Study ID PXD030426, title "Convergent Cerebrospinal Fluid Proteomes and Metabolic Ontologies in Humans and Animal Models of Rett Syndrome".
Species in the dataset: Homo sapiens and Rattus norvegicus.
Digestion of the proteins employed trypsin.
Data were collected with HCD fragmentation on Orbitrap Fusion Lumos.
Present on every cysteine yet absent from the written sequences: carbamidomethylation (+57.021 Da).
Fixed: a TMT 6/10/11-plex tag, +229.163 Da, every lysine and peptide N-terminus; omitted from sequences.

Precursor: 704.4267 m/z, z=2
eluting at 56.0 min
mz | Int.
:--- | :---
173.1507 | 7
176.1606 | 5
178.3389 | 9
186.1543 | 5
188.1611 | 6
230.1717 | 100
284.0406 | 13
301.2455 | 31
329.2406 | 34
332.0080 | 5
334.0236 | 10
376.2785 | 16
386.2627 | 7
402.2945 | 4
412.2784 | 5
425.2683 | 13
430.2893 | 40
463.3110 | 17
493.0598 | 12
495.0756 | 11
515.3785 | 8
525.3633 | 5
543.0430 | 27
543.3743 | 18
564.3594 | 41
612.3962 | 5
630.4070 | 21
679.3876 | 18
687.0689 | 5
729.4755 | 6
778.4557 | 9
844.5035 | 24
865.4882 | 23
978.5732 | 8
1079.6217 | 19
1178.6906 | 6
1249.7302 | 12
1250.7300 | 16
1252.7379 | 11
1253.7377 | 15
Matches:
  VTISVDTSK: 0.99
Modifications: only the fixed ones; Precursor mass error: +0.1 ppm; Cleavages seen: 8 of 8
Matched peaks:
376.2785,y1
463.3110,y2
564.3594,y3
679.3876,y4
778.4557,y5
865.4882,y6
978.5732,y7
1079.6217,y8
329.2406,b1
430.2893,b2
543.3743,b3
630.4070,b4
729.4755,b5
844.5035,b6
412.2784,b2-18
525.3633,b3-18
612.3962,b4-18
301.2455,a1
402.2945,a2
515.3785,a3
230.1717,tag ion